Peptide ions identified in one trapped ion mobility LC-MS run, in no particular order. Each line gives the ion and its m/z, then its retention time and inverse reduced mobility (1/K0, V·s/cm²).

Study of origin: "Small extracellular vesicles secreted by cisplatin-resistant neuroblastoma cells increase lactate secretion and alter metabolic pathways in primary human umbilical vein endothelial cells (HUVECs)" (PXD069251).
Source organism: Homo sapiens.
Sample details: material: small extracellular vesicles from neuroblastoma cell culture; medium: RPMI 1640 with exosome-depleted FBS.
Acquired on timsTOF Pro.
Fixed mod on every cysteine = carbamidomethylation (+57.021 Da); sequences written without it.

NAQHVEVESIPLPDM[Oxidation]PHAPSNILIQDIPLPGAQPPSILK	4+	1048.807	51.0	1.029
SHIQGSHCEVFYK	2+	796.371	11.9	1.070
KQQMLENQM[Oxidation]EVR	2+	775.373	11.4	1.008
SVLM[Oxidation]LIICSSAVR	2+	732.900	47.2	1.008
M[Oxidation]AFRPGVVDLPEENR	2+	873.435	27.5	1.091
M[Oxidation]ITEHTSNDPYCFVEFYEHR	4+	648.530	34.9	0.899
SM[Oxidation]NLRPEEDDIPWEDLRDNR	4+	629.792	31.5	0.883
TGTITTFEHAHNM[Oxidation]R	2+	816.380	11.5	1.076
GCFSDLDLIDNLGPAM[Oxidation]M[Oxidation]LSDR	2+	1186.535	49.8	1.255
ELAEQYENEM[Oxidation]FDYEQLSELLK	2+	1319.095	52.6	1.317
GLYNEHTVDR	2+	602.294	12.0	0.921
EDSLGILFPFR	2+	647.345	53.2	0.954
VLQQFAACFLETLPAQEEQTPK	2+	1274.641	50.8	1.367
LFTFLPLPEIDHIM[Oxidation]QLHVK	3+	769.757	51.2	0.965
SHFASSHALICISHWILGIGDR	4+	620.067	46.9	0.863
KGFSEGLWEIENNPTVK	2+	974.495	34.9	1.155
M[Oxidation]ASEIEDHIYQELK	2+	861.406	30.5	1.115
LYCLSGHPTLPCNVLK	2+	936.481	33.8	1.161
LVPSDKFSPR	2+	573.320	16.6	0.957
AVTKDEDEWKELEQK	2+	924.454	19.9	1.116